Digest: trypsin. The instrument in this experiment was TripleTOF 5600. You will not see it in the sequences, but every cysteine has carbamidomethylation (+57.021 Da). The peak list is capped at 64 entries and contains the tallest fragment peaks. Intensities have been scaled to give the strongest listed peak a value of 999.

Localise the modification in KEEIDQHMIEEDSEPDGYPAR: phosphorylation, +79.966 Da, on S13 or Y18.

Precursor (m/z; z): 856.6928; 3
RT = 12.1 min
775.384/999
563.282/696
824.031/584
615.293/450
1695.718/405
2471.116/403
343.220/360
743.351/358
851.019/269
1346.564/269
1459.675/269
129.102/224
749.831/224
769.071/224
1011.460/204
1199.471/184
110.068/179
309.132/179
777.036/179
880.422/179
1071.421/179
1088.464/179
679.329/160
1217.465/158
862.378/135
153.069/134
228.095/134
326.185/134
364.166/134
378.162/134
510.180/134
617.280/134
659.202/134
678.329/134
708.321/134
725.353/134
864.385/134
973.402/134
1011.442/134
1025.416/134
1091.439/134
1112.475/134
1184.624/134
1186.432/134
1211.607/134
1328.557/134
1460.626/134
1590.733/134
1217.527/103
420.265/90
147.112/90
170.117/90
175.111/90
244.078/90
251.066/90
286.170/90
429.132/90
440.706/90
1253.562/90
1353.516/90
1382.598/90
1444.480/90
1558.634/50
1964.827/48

Take y6 at 678.329 and y7 at 775.384: this evidence fits S13 and not Y18. With the modification at S13, the peptide reads KEEIDQHMIEEDS(+79.97)EPDGYPAR.

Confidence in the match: firm, 99%
Peak identities: 110.068 H immonium; 326.185 y3-NH3; 440.706 b7^2+; 615.293 b5; 678.329 y6; 725.353 b6-H2O; 743.351 b6; 775.384 y7; 824.031 parent-H3PO4^3+; 851.019 parent-NH3^3+; 864.385 y15-H3PO4^2+; 880.422 b7; 1011.460 b8; 1071.421 y9; 1088.464 y10-H3PO4; 1091.439 y18^2+; 1186.432 y10; 1217.527 y11-H3PO4; 1253.562 b10; 1346.564 y12-H3PO4; 1695.718 b14-H3PO4; 1964.827 b17-H3PO4